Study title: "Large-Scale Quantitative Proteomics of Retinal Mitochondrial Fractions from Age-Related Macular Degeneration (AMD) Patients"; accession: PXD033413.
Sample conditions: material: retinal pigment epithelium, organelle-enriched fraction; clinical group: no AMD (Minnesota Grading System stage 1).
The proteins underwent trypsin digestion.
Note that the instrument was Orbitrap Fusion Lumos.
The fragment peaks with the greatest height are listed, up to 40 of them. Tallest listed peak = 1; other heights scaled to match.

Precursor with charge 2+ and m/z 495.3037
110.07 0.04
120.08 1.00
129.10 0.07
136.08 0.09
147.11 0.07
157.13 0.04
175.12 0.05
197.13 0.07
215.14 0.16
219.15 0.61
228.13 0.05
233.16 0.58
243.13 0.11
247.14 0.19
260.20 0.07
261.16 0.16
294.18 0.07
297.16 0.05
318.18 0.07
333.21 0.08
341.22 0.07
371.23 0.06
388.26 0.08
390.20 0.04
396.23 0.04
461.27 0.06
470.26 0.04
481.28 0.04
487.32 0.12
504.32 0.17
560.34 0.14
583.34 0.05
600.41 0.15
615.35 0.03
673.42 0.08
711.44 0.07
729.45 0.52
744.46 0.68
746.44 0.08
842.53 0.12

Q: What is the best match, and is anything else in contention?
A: FLELVQLK (0.99)

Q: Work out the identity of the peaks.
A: y1 147.11, y2 260.20, y3 388.26, y4 487.32, y5 600.41, y6 729.45, y7 842.53, b2 261.16, b3 390.20, y1-H2O 129.10, y3-NH3 371.23, y6-H2O 711.44, a2 233.16, int(LE-CO) 215.14, int(VQ) 228.13, int(LE) 243.13, int(LVQ) 341.22, int(ELVQ) 470.26, F immonium 120.08

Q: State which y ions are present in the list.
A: y1, y2, y3, y4, y5, y6 and y7.

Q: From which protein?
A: Phosphoinositide 3-kinase regulatory subunit 4 (PIK3R4, Q99570), residues 496 to 503.